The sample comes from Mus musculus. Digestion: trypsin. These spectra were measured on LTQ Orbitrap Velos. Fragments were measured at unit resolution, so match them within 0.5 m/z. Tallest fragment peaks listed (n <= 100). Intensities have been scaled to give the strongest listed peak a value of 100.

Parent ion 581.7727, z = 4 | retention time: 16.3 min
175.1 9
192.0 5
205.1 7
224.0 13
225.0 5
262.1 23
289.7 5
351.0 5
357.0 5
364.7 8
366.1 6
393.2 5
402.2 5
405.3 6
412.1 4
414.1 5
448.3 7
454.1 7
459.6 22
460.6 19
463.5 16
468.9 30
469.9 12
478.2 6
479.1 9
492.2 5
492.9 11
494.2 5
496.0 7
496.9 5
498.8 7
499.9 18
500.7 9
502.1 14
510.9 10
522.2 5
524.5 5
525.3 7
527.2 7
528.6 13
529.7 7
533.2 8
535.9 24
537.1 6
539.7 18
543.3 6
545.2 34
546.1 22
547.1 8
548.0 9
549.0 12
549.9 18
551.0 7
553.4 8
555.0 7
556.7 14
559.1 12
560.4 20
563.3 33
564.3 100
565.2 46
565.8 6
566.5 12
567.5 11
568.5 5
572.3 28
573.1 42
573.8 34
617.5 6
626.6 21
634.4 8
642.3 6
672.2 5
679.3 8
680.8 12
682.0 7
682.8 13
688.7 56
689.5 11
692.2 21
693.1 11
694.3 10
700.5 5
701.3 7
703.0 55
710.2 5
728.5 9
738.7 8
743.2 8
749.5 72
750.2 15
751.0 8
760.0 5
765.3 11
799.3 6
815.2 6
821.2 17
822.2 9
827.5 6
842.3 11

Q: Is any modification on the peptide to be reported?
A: Yes, it carries propionamide on C10.

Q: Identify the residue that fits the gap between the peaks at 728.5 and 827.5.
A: The two peaks differ by 99.0; this matches valine (V), residue mass 99.1.

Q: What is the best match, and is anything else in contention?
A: RVSALNSVHC(pam)EHVEDEGESR, probability 98%

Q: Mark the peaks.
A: y1 175.1, y2 262.1, b5 527.2, b14^3 545.2, b11^2 634.4, y11^2 680.8, b18^3 688.7, y6 692.2, y6 M+1 693.1, b12^2 703.0, b7 728.5, y12^2 749.5, y7 821.2, y7 M+1 822.2, b8 827.5, y14^2 842.3

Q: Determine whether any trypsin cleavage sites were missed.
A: Total missed: 1 (after R1).